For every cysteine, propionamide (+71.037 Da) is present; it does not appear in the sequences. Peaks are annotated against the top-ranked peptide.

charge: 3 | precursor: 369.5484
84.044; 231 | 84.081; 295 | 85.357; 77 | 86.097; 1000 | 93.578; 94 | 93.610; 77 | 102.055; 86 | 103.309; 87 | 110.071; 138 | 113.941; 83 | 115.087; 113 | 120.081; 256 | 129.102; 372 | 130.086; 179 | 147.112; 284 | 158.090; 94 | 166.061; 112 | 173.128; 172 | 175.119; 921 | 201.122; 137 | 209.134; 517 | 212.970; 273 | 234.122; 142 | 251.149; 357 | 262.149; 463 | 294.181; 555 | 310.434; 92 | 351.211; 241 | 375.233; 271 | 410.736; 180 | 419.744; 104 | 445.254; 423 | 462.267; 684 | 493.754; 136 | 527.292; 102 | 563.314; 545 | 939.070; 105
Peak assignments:
86.097: immonium L/I
175.119: y1
462.267: y4
294.181: internal PPV
563.314: y5
262.149: y2
445.254: b4
251.149: b2
375.233: y3
173.128: internal VT-CO
110.071: immonium H
201.122: internal VT
419.744: y8-H2O++
158.090: y1-NH3
Candidate: LHPPVTSISR
Conf.: 0.99
PTMs: none; Chemical formula: C49H83N15O14; Calculated mass: 1105.6244 Da; Precursor mass error: -0.9 ppm; Share of listed intensity explained: 59%; Backbone bonds with an ion: 7 of 9; Source protein: Phylloquinone omega-hydroxylase CYP4F2-like (LOC507615, A0AAA9S7M4); Residues: 431-440; Protein's organism: Bos taurus; Precursor neutral mass: 1105.623 Da; Order taken from the database: L1-H2

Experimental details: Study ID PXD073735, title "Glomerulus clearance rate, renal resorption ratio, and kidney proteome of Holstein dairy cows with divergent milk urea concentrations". Source species: Bos taurus. Sample conditions: strain: German Holstein; material: kidney cortex and medulla; medium: total mixed ration, 15% crude protein. Cleaved with trypsin. Acquisition instrument: Q Exactive HF.